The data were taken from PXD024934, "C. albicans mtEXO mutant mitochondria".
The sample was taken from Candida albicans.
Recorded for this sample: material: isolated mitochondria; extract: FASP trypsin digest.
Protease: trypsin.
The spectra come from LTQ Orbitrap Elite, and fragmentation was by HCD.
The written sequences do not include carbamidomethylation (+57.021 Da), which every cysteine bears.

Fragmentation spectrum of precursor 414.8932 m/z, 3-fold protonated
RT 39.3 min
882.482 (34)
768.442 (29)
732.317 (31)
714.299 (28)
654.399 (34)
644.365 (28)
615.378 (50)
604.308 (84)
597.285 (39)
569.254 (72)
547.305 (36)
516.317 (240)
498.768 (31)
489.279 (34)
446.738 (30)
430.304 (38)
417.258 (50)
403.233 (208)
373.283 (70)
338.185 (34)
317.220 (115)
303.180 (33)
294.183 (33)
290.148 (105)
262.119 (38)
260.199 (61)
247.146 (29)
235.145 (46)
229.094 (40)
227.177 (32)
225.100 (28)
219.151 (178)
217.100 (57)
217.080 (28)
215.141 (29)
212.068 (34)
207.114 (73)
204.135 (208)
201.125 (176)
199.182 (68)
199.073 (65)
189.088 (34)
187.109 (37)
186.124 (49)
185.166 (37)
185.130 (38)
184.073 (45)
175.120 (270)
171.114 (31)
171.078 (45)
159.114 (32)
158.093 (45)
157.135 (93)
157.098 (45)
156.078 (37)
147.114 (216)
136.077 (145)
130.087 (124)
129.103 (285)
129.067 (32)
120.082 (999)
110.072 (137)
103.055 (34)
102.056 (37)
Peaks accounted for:
- 110.072: immonium H
- 120.082: immonium F
- 129.103: y1-H2O
- 130.087: y1-NH3
- 147.114: y1
- 159.114: y3^2+
- 171.114: int. LG
- 186.124: y2-H2O
- 187.109: y2-NH3
- 199.182: int. IL-CO
- 204.135: y2
- 219.151: a2
- 225.100: int. SH
- 227.177: int. IL
- 229.094: int. NN
- 247.146: b2
- 262.119: int. FN
- 317.220: y3
- 338.185: int. SHI
- 430.304: y4
- 498.768: y9^2+
- 654.399: y6
- 768.442: y7
- 882.482: y8
Sequence: VFNNNSHILGK, firm, 99%
Modifications: none
Molecular formula: C55H87N17O16
Calculated monoisotopic mass: 1241.6517 Da
Precursor error: +4.9 ppm
Share of listed intensity explained: 52%
Protein match: Nuclear pore protein (CAALFM_C201220WA, A0A1D8PGB0)
Protein positions: 810-820
Precursor neutral mass: 1241.658 Da
Stretches of unproven order: V1-F2, S6-H7